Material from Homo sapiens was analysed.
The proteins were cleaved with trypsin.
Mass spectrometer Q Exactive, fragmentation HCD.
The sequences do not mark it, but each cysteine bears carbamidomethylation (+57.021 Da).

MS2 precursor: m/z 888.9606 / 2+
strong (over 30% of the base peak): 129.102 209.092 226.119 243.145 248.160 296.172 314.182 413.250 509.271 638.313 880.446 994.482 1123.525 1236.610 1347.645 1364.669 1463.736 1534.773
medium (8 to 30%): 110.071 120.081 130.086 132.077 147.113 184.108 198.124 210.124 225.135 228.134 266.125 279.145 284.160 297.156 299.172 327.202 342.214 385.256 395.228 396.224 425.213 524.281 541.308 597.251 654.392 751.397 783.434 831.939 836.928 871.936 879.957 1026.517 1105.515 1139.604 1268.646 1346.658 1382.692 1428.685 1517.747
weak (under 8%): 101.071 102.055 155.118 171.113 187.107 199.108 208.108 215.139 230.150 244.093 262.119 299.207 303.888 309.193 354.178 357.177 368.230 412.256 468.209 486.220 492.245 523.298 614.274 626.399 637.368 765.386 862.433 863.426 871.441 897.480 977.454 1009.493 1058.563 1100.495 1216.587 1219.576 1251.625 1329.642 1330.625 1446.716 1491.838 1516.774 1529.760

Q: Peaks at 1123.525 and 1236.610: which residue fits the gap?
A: A residue mass of 113.084, that of leucine or isoleucine (L/I), matches the observed gap of 113.085.

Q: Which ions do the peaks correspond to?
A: 147.11 is y(1) +K, 248.16 is y(2) +T, 395.23 is y(3) +F, 509.27 is y(4) +N, 638.31 is y(5) +E, 751.40 is y(6) +L, 880.45 is y(7) +E, 994.48 is y(8) +N, 1123.53 is y(9) +E, 1236.61 is y(10) +L, 1364.67 is y(11) +Q, 1463.74 is y(12) +V, 1534.77 is y(13) +A, 831.94 is y(14)++ +K, 243.15 is b(2) +NK, 314.18 is b(3) +A, 413.25 is b(4) +V, 541.31 is b(5) +Q, 654.39 is b(6) +L, 783.43 is b(7) +E, 897.48 is b(8) +N, 1026.52 is b(9) +E, 1139.60 is b(10) +L, 1268.65 is b(11) +E, 1382.69 is b(12) +N, 1529.76 is b(13) +F, 765.39 is b(13)++, 129.10 is y(1)-H2O, 130.09 is y(1)-NH3, 230.15 is y(2)-H2O, 492.25 is y(4)-NH3, 862.43 is y(7)-H2O, 977.45 is y(8)-NH3, 1105.52 is y(9)-H2O, 1219.58 is y(10)-NH3, 1346.66 is y(11)-H2O, 1347.65 is y(11)-NH3, 1446.72 is y(12)-NH3, 1516.77 is y(13)-H2O, 1517.75 is y(13)-NH3, 225.14 is b(2)-H2O, 226.12 is b(2)-NH3, 296.17 is b(3)-H2O, 297.16 is b(3)-NH3, 396.22 is b(4)-NH3, 523.30 is b(5)-H2O, 524.28 is b(5)-NH3, 637.37 is b(6)-NH3, 1009.49 is b(9)-NH3, 1251.63 is b(11)-NH3, 385.26 is a(4), 626.40 is a(6), 879.96 is p-H2O++, 171.11 is internal AV, 228.13 is internal VQ, 244.09 is internal EN, 262.12 is internal NF, 299.17 is internal AVQ, 299.21 is internal KAV, 357.18 is internal LEN, 412.26 is internal AVQL, 486.22 is internal LENE, 101.07 is immonium Q, 102.06 is immonium E, 120.08 is immonium F

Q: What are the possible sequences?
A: NKAVQLENELENFTK
Match confidence: very high, 99%
Could also be: none in contention

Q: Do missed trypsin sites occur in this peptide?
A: Missed after K2; count 1.

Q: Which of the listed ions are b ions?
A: b2, b3, b4, b5, b6, b7, b8, b9, b10, b11, b12 and b13.